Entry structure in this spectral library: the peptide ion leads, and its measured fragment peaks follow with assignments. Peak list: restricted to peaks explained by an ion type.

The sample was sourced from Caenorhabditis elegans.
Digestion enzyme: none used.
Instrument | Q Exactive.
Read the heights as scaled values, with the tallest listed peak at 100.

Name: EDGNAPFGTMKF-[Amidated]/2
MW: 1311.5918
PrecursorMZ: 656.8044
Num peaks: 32
102.055 10 a1
104.053 7 immonium M
120.081 37 immonium F
165.102 9 y1
217.082 10 a2
227.067 21 b2-H2O
243.109 4 int(GNA)
245.077 14 b2
284.087 7 b3-H2O
287.098 10 int(DGN)
293.198 11 y2
302.150 7 int(PFG)
358.137 6 int(DGNA)
398.131 26 b4-H2O
403.198 19 int(PFGT)
413.717 7 y7++
416.141 8 b4
424.236 7 y3
469.168 36 b5-H2O
470.154 5 b5-NH3
487.180 14 b5
534.241 12 int(PFGTM)
565.282 11 y5-NH3
582.304 12 y5
662.335 39 int(PFGTMK)
729.371 7 y6
809.402 30 y7-NH3
826.428 100 y7
880.429 4 y8-NH3
897.465 14 y8
1051.515 6 y10-NH3
1068.535 13 y10
Assignment confidence: secure, 99%

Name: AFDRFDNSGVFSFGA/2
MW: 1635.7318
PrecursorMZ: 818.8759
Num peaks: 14
120.081 100 immonium F
147.077 8 y2
294.146 15 y3
381.176 4 y4
505.717 8 b9++
752.338 7 b6
953.423 4 b8
992.427 8 b9-H2O
1010.437 50 b9
1081.507 32 a10
1109.504 71 b10
1256.579 29 b11
1325.590 33 b12-H2O
1343.615 20 b12
Assignment confidence: secure, 99%